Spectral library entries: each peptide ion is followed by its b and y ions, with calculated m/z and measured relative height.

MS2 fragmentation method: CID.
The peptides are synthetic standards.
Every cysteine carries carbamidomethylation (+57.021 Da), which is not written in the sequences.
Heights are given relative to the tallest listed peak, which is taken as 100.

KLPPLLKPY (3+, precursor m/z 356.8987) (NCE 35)
182.0812	1	y1
218.6496	12	b4++
242.1863	3	b2
260.6601	25	y4++
275.1916	20	b5++
279.1339	5	y2
331.7336	5	b6++
339.2391	11	b3
407.2289	14	y3
414.2549	3	y7++
436.2918	68	b4
444.3075	2	b8++
520.3130	100	y4
549.3759	12	b5
633.3970	7	y5

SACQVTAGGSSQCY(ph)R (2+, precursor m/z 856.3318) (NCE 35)
319.1071	3	b3
418.1486	5	y2
447.1656	9	b4
469.1653	1	y7++
497.6761	1	y8++
533.1946	1	y9++
546.2341	20	b5
578.1793	12	y3
583.7184	2	y10++
633.2526	5	y11++
647.2817	11	b6
697.2819	6	y12++
706.2379	3	y4
718.3188	16	b7
775.3403	15	b8
777.2972	25	y13++
793.2698	25	y5
812.8158	14	y14++
832.3618	9	b9
880.3019	17	y6
919.3938	9	b10
937.3234	27	y7
994.3448	100	y8
1006.4258	5	b11
1065.3820	44	y9
1134.4844	6	b12
1166.4296	83	y10
1265.4980	16	y11
1294.5150	4	b13
1393.5566	2	y12
1537.5447	3	b14

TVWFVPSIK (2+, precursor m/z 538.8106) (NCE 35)
201.1234	21	b2
387.2027	8	b3
438.7525	100	y7++
444.2816	15	y4
543.3501	2	y5
633.3395	5	b5
690.4185	17	y6
876.4978	94	y7

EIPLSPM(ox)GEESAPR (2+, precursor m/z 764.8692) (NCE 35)
272.1717	1	y2
495.2215	2	y9++
538.7375	2	y10++
540.3028	2	b5
643.8059	100	y12++
989.4357	13	y9
1076.4677	5	y10
1286.6045	2	y12

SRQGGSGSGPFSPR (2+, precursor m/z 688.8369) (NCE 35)
244.1404	43	b2
272.1717	24	y2
315.6513	4	b7++
359.2037	19	y3
372.1990	9	b3
374.1928	2	y7++
402.7036	6	y8++
429.2205	7	b4
436.2045	15	b10++
446.2196	6	y9++
474.7303	15	y10++
486.2419	13	b5
503.2411	11	y11++
506.2722	7	y4
509.7387	4	b11++
553.2547	13	b12++
567.2703	13	y12++
573.2739	13	b6
601.7811	11	b13++
603.3250	65	y5
630.2954	22	b7
645.3209	43	y13++
660.3464	67	y6
717.3275	15	b8
747.3784	28	y7
774.3489	28	b9
804.3999	46	y8
871.4017	6	b10
891.4319	28	y9
948.4534	30	y10
1005.4749	100	y11
1018.4701	44	b11
1105.5021	72	b12
1133.5334	100	y12
1202.5549	11	b13

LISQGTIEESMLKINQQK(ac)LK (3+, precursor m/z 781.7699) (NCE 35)
227.1754	1	b2
686.9027	2	y11++
751.4240	2	y12++
772.4236	2	b14++
800.4625	1	y6
815.9453	3	y13++
872.4873	5	y14++
923.0112	5	y15++
951.5219	25	y16++
1015.5511	7	y17++
1041.6415	1	y8
1059.0671	100	y18++
1115.6093	2	y19++

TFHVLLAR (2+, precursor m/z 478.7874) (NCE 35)
175.1190	2	y1
236.6657	8	y4++
246.1561	3	y2
249.1234	3	b2
354.7294	100	y6++
359.2401	6	y3
386.1823	22	b3
428.2636	5	y7++
472.3242	23	y4
485.2507	3	b4
571.3926	28	y5
598.3348	4	b5
708.4515	18	y6
711.4188	3	b6
782.4559	2	b7

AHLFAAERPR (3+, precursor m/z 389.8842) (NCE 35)
136.5895	2	y2++
209.1033	19	b2
214.6400	1	y3++
322.1874	5	b3
350.1985	2	y6++
423.7327	14	y7++
480.2747	100	y8++
548.8041	2	y9++

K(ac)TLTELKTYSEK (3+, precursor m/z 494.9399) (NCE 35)
147.1128	2	y1
243.6497	6	b4++
272.1605	11	b2
314.1529	2	y5++
363.1874	3	y3
378.2003	7	y6++
385.2445	4	b3
434.7424	89	y7++
479.2844	2	b8++
486.2922	4	b4
526.2507	6	y4
549.7875	21	y9++
560.8160	1	b9++
606.3295	100	y10++
615.3348	13	b5
627.2985	30	y5
656.8534	46	y11++
668.8534	2	b11++
728.4189	5	b6
755.3934	5	y6
856.5139	1	b7
868.4775	2	y7

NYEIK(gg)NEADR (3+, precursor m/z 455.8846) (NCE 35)
145.5766	2	y2++
175.1190	11	y1
245.6164	1	y4++
278.1135	26	b2
290.1459	19	y2
302.6379	28	y5++
361.1830	100	y3
381.6927	22	b5++
407.1561	42	b3
423.7068	78	y6++
438.7141	49	b6++
480.2489	82	y7++
490.2256	32	y4
503.2354	42	b7++
520.2402	32	b4
544.7702	92	y8++
596.2675	3	b9++
604.2686	52	y5
626.3018	58	y9++
762.3781	11	b5
846.4064	1	y6

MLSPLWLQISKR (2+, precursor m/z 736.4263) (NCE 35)
245.1318	2	b2
303.2139	3	y2
332.1638	7	b3
372.7400	1	y6++
390.2459	10	y3
429.2166	2	b4
465.7796	8	y7++
503.3300	8	y4
522.3217	8	y8++
542.3007	5	b5
570.8480	100	y9++
614.3641	81	y10++
631.3886	22	y5
649.3705	3	b11++
670.9061	22	y11++
728.3800	48	b6
744.4727	22	y6
841.4641	5	b7
930.5519	26	y7
969.5226	3	b8
1043.6360	5	y8
1082.6067	4	b9
1140.6888	23	y9
1227.7208	11	y10
1297.7336	3	b11
1340.8049	1	y11